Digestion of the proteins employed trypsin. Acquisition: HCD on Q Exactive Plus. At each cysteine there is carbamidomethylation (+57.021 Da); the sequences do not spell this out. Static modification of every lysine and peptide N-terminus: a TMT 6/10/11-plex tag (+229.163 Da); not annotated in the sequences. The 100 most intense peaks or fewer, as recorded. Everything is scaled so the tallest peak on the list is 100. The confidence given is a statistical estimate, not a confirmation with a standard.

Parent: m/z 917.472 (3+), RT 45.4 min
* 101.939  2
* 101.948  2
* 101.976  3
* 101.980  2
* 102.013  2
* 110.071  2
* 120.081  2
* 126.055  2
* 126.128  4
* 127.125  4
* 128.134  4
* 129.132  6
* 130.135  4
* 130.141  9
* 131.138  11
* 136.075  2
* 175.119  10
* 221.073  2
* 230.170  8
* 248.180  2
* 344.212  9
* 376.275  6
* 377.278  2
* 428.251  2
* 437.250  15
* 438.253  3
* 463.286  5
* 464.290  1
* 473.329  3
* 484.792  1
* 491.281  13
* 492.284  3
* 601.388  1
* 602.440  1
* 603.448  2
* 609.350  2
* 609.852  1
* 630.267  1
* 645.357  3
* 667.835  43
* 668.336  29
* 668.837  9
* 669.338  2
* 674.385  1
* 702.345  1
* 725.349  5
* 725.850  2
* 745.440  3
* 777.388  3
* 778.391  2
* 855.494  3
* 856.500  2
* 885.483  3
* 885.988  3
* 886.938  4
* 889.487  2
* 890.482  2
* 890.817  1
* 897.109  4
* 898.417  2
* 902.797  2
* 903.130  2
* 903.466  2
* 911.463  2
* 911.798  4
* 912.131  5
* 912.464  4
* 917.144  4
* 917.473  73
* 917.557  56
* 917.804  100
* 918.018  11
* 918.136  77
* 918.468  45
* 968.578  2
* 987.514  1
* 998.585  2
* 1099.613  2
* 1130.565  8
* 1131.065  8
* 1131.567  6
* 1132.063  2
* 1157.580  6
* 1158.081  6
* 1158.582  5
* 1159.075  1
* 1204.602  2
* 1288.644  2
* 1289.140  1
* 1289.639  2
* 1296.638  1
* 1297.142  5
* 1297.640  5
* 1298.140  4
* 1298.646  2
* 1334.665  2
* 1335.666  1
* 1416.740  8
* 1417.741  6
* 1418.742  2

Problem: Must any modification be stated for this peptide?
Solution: Modified: yes (deamidation on N11).

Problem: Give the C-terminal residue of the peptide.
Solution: Arginine, R.

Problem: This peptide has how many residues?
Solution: Its length is 21 residues.

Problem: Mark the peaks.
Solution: {"175.119": "y1 +R", "437.250": "y3 +VY", "777.388": "y6 +PQD", "1334.665": "y10", "667.835": "y10²⁺", "725.349": "y11²⁺ +N[+0.9840]", "1130.565": "y19²⁺", "344.212": "b1 +N", "491.281": "b2 +F", "645.357": "b4 +PG", "855.494": "b6 +PI", "968.578": "b7 +L", "1099.613": "b8 +M", "1416.740": "b11 +TTN[+0.9840]", "987.514": "b15²⁺", "1157.580": "b18²⁺ +PQD", "1288.644": "b20²⁺ +VY", "463.286": "a2", "911.463": "parent-H2O³⁺", "911.798": "parent-NH3³⁺", "917.473": "parent³⁺", "120.081": "Imm-F", "136.075": "Imm-Y", "230.170": "whole tag", "126.128": "reporter", "127.125": "reporter", "128.134": "reporter", "129.132": "reporter", "130.135": "reporter", "130.141": "reporter", "131.138": "reporter", "438.253": "y3 iso1", "464.290": "a2 iso1", "492.284": "b2 iso1", "668.336": "y10²⁺ iso1", "668.837": "y10²⁺ iso2", "669.338": "y10²⁺ iso3", "725.850": "y11²⁺ iso1", "778.391": "y6 iso1", "856.500": "b6 iso1", "912.131": "parent-NH3³⁺ iso1", "912.464": "parent-NH3³⁺ iso2", "917.804": "parent³⁺ iso1", "918.136": "parent³⁺ iso2", "918.468": "parent³⁺ iso3", "1131.065": "y19²⁺ iso1", "1131.567": "y19²⁺ iso2", "1132.063": "y19²⁺ iso3", "1158.081": "b18²⁺ iso1", "1158.582": "b18²⁺ iso2", "1159.075": "b18²⁺ iso3", "1289.140": "b20²⁺ iso1", "1289.639": "b20²⁺ iso2", "1335.666": "y10 iso1", "1417.741": "b11 iso1", "1418.742": "b11 iso2"}

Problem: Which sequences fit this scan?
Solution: NFPGPILMTTN[+0.9840]CLQRPQDVYR
Posterior probability: 0.99
Runners-up: none close

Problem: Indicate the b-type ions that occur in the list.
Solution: b1, b2, b4, b6, b7, b8, b11, b15, b18 and b20.